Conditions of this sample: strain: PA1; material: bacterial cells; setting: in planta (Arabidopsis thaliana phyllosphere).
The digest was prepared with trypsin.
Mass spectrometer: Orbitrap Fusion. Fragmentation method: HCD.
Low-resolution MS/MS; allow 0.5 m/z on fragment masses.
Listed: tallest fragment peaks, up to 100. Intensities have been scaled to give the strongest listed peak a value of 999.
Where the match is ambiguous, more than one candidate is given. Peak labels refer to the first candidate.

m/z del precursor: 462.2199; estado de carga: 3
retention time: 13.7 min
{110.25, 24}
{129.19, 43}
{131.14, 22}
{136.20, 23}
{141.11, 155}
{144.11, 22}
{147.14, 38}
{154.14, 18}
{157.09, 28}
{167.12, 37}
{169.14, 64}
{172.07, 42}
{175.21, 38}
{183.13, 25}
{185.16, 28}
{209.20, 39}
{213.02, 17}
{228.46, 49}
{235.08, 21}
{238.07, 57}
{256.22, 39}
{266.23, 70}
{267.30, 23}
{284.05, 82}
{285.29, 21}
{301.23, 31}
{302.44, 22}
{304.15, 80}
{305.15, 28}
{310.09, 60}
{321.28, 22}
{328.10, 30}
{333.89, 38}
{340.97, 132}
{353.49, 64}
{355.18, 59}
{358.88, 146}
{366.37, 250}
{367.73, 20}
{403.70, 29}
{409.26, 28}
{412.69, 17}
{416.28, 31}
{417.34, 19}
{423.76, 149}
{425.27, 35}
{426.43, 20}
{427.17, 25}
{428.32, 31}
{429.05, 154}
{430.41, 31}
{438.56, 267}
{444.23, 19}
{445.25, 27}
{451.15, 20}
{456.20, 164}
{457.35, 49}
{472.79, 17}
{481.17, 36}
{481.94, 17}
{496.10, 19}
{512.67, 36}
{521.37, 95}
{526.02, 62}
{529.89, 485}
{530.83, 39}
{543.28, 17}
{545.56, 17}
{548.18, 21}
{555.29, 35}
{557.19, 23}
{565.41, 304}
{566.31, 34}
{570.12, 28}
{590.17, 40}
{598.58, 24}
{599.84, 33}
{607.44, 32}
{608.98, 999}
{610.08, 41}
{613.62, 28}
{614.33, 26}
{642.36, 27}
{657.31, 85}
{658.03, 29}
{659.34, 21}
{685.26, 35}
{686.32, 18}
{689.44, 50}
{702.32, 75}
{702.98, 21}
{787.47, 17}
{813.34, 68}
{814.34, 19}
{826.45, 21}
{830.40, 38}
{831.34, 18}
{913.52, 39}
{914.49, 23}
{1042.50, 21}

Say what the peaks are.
{"y1 +R": 175.21, "y2 +E": 304.15, "y6(2+)": 366.37, "y7(2+) +D": 423.76, "y9(2+) +PD": 529.89, "y10(2+) +A": 565.41, "y11(2+) +S": 608.98, "y12(2+) +P": 657.31, "y12(3+)": 438.56, "b2 +AP": 169.14, "b3 +S": 256.22, "a2": 141.11, "p-H2O(3+)": 456.20}

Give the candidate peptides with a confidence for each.
APSAPDDAAREER [almost certain, 99%]

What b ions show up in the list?
b2 and b3.

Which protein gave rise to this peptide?
Dihydrolipoyllysine-residue succinyltransferase component of 2-oxoglutarate dehydrogenase complex (odhB, A0AAX3WJI1), residues 203 to 215; number of other genes with the same peptide: 2.